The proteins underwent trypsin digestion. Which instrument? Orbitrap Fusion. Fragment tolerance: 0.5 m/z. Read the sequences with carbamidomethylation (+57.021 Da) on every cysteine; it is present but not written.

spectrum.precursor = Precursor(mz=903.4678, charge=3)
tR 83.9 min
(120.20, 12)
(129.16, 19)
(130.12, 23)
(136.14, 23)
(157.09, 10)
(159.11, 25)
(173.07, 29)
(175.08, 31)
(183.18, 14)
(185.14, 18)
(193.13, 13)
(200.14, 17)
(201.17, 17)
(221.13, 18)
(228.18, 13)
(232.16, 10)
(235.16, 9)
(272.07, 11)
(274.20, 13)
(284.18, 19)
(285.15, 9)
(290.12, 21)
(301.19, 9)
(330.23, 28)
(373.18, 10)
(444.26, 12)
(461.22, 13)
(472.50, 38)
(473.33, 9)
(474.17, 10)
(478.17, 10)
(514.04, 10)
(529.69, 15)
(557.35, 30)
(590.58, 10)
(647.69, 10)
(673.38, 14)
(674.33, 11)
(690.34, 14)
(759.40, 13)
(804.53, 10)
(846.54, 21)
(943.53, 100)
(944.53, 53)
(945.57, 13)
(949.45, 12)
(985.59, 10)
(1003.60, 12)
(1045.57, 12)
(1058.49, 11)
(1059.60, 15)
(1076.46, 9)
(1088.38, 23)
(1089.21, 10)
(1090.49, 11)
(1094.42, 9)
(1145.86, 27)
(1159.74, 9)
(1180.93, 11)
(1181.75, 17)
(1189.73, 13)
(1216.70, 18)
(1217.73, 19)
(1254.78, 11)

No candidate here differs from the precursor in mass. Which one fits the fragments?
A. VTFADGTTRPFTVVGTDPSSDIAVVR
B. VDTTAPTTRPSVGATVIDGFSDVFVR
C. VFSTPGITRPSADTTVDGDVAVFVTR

VTFADGTTRPFTVVGTDPSSDIAVVR, choice A.

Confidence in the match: 0.99
Explained peaks: 120.20 imm. F; 157.09 y1-H2O; 173.07 a2; 175.08 y1; 183.18 b2-H2O; 201.17 b2; 274.20 y2; 330.23 b3-H2O; 373.18 y3; 444.26 y4; 472.50 y9^2+; 557.35 y5; 673.38 y19^3+; 759.40 y7; 846.54 y8; 943.53 y9; 944.53 y9 13C; 949.45 b9; 1058.49 y10; 1059.60 y20^2+; 1076.46 b21^2+; 1088.38 y21^2+; 1145.86 y22^2+; 1159.74 y11 or b23-H2O^2+; 1216.70 y12; 1254.78 y24^2+